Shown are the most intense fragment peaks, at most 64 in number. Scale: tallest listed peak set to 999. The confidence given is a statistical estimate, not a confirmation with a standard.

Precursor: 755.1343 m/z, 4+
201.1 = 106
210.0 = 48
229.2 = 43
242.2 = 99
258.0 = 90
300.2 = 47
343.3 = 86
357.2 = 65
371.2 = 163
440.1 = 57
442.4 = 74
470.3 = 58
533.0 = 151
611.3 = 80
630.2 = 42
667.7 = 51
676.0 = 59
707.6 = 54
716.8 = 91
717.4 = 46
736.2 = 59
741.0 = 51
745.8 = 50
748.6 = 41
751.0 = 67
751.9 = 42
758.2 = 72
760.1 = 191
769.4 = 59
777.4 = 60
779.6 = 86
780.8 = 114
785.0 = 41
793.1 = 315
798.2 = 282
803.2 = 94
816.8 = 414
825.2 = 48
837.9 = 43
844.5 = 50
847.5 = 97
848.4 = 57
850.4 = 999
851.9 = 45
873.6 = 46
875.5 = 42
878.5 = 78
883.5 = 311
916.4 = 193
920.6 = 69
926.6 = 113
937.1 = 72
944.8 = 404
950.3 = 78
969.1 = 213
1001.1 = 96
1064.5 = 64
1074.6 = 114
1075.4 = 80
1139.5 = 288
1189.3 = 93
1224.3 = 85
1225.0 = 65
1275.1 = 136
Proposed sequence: LGAEVTAVEFLGHVGGMGIDGEVSKNFQR
Match confidence: secure
Runners-up: none found
Elemental formula: C132H209N37O42S
Calculated monoisotopic mass: 3016.5077 Da
Error: +0.1 ppm
Bond coverage: 15 of 28
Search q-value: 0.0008
Species: Caenorhabditis elegans
Order taken from the database: L1-A3, G15-D20, G21-E22, S24-R29
Peak assignments:
201.1 = 106 <unknown>
210.0 = 48 <unknown>
229.2 = 43 <unknown>
242.2 = 99 <b3>
258.0 = 90 <unknown>
300.2 = 47 <unknown>
343.3 = 86 <a4>
357.2 = 65 <unknown>
371.2 = 163 <b4>
440.1 = 57 <unknown>
442.4 = 74 <unknown>
470.3 = 58 <b5>
533.0 = 151 <y9++>
611.3 = 80 <y17+++>
630.2 = 42 <unknown>
667.7 = 51 <unknown>
676.0 = 59 <unknown>
707.6 = 54 <unknown>
716.8 = 91 <y20+++>
717.4 = 46 <unknown>
736.2 = 59 <unknown>
741.0 = 51 <unknown>
745.8 = 50 <unknown>
748.6 = 41 <unknown>
751.0 = 67 <unknown>
751.9 = 42 <unknown>
758.2 = 72 <unknown>
760.1 = 191 <y21+++>
769.4 = 59 <unknown>
777.4 = 60 <unknown>
779.6 = 86 <y6>
780.8 = 114 <unknown>
785.0 = 41 <unknown>
793.1 = 315 <y22+++>
798.2 = 282 <y15++>
803.2 = 94 <unknown>
816.8 = 414 <y23+++>
825.2 = 48 <unknown>
837.9 = 43 <unknown>
844.5 = 50 <unknown>
847.5 = 97 <y16++>
848.4 = 57 <unknown>
850.4 = 999 <y24+++>
851.9 = 45 <unknown>
873.6 = 46 <unknown>
875.5 = 42 <unknown>
878.5 = 78 <y7>
883.5 = 311 <y25+++>
916.4 = 193 <y17++>
920.6 = 69 <unknown>
926.6 = 113 <y26+++>
937.1 = 72 <unknown>
944.8 = 404 <y18++>
950.3 = 78 <unknown>
969.1 = 213 <unknown>
1001.1 = 96 <y19++>
1064.5 = 64 <y9>
1074.6 = 114 <y20++>
1075.4 = 80 <unknown>
1139.5 = 288 <y21++>
1189.3 = 93 <unknown>
1224.3 = 85 <y23++>
1225.0 = 65 <unknown>
1275.1 = 136 <unknown>

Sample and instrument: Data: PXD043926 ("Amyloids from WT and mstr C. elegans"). The sample was prepared from Caenorhabditis elegans. Conditions of this sample: strain: N2; genotype: wild type; material: whole worms; time: young adult; extract: amyloid enrichment (water-recovered, NaCl-precipitated insoluble fraction). Protease: trypsin. For these measurements the instrument was Orbitrap Fusion Lumos and fragmentation was done by HCD. Expect fragment mass errors of up to 0.5 m/z.